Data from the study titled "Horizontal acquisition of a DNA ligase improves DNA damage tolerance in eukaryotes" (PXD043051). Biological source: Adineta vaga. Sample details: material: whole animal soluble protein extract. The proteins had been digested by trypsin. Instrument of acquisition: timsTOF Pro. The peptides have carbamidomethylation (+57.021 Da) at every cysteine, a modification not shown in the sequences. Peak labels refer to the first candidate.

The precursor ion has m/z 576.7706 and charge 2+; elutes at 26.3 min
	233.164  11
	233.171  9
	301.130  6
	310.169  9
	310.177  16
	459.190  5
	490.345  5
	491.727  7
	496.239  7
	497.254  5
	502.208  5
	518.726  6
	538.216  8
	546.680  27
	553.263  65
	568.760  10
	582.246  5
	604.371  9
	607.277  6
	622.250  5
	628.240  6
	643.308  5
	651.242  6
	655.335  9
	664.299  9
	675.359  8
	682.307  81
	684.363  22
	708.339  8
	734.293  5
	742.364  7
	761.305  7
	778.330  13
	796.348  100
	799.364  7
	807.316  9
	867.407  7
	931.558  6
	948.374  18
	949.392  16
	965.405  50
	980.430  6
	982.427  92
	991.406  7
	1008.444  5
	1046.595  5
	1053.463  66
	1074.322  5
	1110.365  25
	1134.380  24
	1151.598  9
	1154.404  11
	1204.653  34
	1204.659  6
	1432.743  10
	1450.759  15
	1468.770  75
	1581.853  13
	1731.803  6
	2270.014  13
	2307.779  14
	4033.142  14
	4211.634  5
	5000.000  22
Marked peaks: y7 = 796.348; y8 = 982.427; y6 = 682.307; y9 = 1053.463; y5 = 553.263; y8-NH3 = 965.405; y2 = 310.177; y7-H2O = 778.330; y6-H2O = 664.299; y4 = 496.239; y9-NH3 2+ = 518.726; WN internal = 301.130
Ranked matches:
#1 VAWNEGGEYK | 0.99
Molecular formula: C52H73N13O17; Calculated monoisotopic mass: 1151.5247 Da; Error: +1.7 ppm; Explained intensity: 46%; Bonds covered: 7 of 9; Order taken from the database: G7-E8, Y9-K10